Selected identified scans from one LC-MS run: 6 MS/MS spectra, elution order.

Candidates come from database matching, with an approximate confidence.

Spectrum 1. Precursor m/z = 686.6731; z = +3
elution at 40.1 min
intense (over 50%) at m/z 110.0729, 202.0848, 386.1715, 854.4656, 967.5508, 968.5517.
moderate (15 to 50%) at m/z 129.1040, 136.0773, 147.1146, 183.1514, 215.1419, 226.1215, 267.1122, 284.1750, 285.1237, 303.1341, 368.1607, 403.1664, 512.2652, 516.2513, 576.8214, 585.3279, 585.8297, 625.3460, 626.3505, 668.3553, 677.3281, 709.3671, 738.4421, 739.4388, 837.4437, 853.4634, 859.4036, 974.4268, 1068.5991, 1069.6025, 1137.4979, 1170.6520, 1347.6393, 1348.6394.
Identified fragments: 859.40 -> y6; 974.43 -> y7 +D; 1137.50 -> y8 +Y; 1347.64 -> y10 +PI; 267.11 -> b2 +HE; 709.37 -> b6; 110.07 -> imm(H); 136.08 -> imm(Y); 1348.64 -> y10 M+1
Rank 1: HESINKPIYDYEQYTR isolated at M+2 (90%)
Calculated monoisotopic mass: 2054.9698 Da

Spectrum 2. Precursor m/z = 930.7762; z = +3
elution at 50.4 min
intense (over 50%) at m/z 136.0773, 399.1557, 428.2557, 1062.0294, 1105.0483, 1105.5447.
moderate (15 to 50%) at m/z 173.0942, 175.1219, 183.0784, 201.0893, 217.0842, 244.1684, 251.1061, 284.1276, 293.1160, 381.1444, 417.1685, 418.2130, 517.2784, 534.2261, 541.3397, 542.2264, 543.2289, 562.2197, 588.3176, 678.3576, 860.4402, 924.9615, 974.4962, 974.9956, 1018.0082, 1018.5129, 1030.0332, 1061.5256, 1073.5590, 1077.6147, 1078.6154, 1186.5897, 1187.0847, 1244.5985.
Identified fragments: 244.17 -> y2 +PK; 428.26 -> y4 +PS; 541.34 -> y5 +L; 860.44 -> y16²⁺; 924.96 -> y17²⁺ +E; 974.50 -> y18²⁺ +V; 1018.01 -> y19²⁺ +S; 1061.53 -> y20²⁺ +S; 1105.05 -> y21²⁺ +S; 1186.59 -> y22²⁺ +Y; 201.09 -> b2 +EA; 417.17 -> b4 +TD; 183.08 -> b2-H2O; 284.13 -> b3-H2O; 399.16 -> b4-H2O; 562.22 -> b5-H2O; 173.09 -> a2; 217.08 -> internal-TD; 251.11 -> internal-YS; 136.08 -> imm(Y); 975.00 -> y18²⁺ M+1; 1018.51 -> y19²⁺ M+1; 1062.03 -> y20²⁺ M+1; 1105.54 -> y21²⁺ M+1; 1187.08 -> y22²⁺ M+1
Rank 1: EATDYSSSVESASDIDDM[Oxidation]LSKLPSPK isolated at M+2 (90%)
Calculated monoisotopic mass: 2787.2644 Da

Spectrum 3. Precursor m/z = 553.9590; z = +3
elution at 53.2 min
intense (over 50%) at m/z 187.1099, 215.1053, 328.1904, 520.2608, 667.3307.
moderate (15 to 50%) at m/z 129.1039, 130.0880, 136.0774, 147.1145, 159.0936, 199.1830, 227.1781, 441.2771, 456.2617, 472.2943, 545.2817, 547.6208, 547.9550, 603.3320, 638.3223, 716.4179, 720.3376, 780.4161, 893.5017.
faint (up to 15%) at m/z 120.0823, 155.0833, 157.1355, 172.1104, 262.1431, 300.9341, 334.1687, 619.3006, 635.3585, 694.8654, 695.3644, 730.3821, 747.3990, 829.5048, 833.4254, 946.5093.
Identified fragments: 147.11 -> y1 +K; 262.14 -> y2 +D; 619.30 -> y5 +DEL; 747.40 -> y6 +K; 545.28 -> y9²⁺ +DQV; 638.32 -> y10²⁺ +W; 694.87 -> y11²⁺ +L; 730.38 -> y12²⁺ +A; 129.10 -> y1-H2O; 130.09 -> y1-NH3; 667.33 -> b6-H2O; 172.11 -> a2; 547.62 -> precursor-H2O³⁺; 159.09 -> imm(W); 547.96 -> precursor-H2O³⁺ M+1; 695.36 -> y11²⁺ M+1
Rank 1: QAALWDQVKDELDK isolated at M+1 (99%)
Calculated monoisotopic mass: 1657.8312 Da

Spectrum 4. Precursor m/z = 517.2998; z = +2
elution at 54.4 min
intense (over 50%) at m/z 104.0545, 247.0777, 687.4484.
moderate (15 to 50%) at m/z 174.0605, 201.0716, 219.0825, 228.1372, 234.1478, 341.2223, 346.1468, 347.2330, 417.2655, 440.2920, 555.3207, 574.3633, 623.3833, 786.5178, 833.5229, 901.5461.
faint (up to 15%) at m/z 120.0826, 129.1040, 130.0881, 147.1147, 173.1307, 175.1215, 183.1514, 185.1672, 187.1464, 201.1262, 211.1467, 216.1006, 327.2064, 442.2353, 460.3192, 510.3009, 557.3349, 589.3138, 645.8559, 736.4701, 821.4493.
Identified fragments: 147.11 -> y1 +K; 234.15 -> y2 +S; 347.23 -> y3 +I; 460.32 -> y4 +L; 574.36 -> y5 +N; 687.45 -> y6 +I; 786.52 -> y7 +V; 901.55 -> y8 +D; 247.08 -> b2 +MD; 346.15 -> b3 +V; 129.10 -> y1-H2O; 130.09 -> y1-NH3; 557.33 -> y5-NH3; 219.08 -> a2; 173.13 -> internal-IS-CO; 201.13 -> internal-IS; 228.14 -> internal-IN; 327.21 -> internal-VIN; 341.22 -> internal-INL; 440.29 -> internal-VINL; 442.24 -> internal-DVIN; 104.05 -> imm(M)
Rank 1: MDVINLISK isolated at M+1 (99%)
Calculated monoisotopic mass: 1031.5685 Da

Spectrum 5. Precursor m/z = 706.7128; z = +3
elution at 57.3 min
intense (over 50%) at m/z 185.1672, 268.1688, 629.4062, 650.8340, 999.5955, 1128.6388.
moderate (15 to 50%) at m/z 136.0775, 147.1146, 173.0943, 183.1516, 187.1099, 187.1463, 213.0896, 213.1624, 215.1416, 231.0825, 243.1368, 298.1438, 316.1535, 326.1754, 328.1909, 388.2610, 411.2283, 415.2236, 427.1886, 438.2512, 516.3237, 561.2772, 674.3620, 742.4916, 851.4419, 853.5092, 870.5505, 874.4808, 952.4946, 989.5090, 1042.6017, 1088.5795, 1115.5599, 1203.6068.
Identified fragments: 147.11 -> y1 +K; 438.25 -> y4 +PHG; 851.44 -> y8; 952.49 -> y9 +T; 1115.56 -> y10 +Y; 213.16 -> b2 +LV; 328.19 -> b3 +D; 187.11 -> y2-NH3; 185.17 -> a2; 298.14 -> internal-DVT-H2O; 316.15 -> internal-DVT; 415.22 -> internal-VDVT; 136.08 -> imm(Y)
Rank 1: LVDVTLFDVYTGENLPHGK isolated at M+1 (90%)
Calculated monoisotopic mass: 2116.0841 Da

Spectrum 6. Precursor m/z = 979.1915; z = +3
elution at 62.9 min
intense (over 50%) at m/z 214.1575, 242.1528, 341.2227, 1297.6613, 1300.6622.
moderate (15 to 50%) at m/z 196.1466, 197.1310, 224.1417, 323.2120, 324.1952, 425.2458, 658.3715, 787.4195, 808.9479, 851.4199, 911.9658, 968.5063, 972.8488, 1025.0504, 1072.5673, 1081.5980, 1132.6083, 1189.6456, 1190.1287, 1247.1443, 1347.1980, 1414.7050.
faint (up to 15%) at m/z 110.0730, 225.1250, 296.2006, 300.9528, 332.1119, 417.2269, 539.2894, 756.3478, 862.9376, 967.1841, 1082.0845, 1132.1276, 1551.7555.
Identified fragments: 417.23 -> y3 +NQR; 658.37 -> y5 +QL; 787.42 -> y6 +E; 1072.57 -> y8 +VW; 1300.66 -> y10 +PM; 1414.71 -> y11 +N; 1551.76 -> y12 +H; 911.97 -> y15²⁺ +VAT; 968.51 -> y16²⁺ +I; 1025.05 -> y17²⁺ +L; 1081.60 -> y18²⁺ +I; 1132.13 -> y19²⁺ +T; 1247.14 -> y21²⁺ +DD; 1297.66 -> y22²⁺ +T; 1347.20 -> y23²⁺ +V; 242.15 -> b2 +QL; 341.22 -> b3 +V; 224.14 -> b2-H2O; 225.13 -> b2-NH3; 323.21 -> b3-H2O; 324.20 -> b3-NH3; 425.25 -> b4-NH3; 539.29 -> b5-H2O; 756.35 -> b7-NH3; 808.95 -> b15-H2O²⁺; 214.16 -> a2; 972.85 -> precursor-H2O³⁺; 332.11 -> internal-TDD; 110.07 -> imm(H)
Rank 1: QLVTDDTILIVATHNPMVWEQLNQR isolated at M+1 (99%)
Calculated monoisotopic mass: 2933.5069 Da

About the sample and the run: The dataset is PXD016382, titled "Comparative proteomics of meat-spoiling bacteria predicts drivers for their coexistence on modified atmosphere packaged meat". Recorded for this sample: material: bacterial cells; medium: meat simulation medium; time: exponential growth phase. The peptides come from proteins digested with trypsin. Instrument = Q Exactive HF-X; fragmentation = HCD.